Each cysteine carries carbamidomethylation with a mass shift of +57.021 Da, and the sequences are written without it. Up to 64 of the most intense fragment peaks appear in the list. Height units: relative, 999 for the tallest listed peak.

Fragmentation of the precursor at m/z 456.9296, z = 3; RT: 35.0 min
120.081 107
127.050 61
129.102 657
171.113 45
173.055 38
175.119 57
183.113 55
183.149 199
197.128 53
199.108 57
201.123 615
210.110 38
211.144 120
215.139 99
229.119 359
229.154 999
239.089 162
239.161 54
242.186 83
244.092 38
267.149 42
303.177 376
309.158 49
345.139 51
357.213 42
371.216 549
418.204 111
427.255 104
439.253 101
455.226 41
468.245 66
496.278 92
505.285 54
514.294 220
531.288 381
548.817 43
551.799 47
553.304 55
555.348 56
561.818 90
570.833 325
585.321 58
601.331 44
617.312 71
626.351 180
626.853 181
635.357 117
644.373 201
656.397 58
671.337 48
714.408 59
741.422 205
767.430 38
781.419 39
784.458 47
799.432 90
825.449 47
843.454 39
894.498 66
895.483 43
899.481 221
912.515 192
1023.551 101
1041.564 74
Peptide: VELKDQTKPTPL (99%)
Precursor error: +0.7 ppm; Intensity explained: 46%; Protein's organism: Homo sapiens; Neutral mass: 1367.767 Da
Ion assignments:
229.154,y2
427.255,y4
555.348,y5
656.397,y6
784.458,y7
899.481,y8
514.294,y9++
570.833,y10++
635.357,y11++
229.119,b2
585.321,b5
211.144,y2-H2O
767.430,y7-NH3
505.285,y9-H2O++
626.351,y11-H2O++
561.818,b10-H2O++
201.123,a2
171.113,internal-PT-CO
199.108,internal-PT
242.186,internal-LK
244.092,internal-DQ
345.139,internal-DQT
357.213,internal-LKD
626.853,y11-H2O++ 13C

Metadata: The sample material stems from Homo sapiens. Precursor fragmentation: HCD.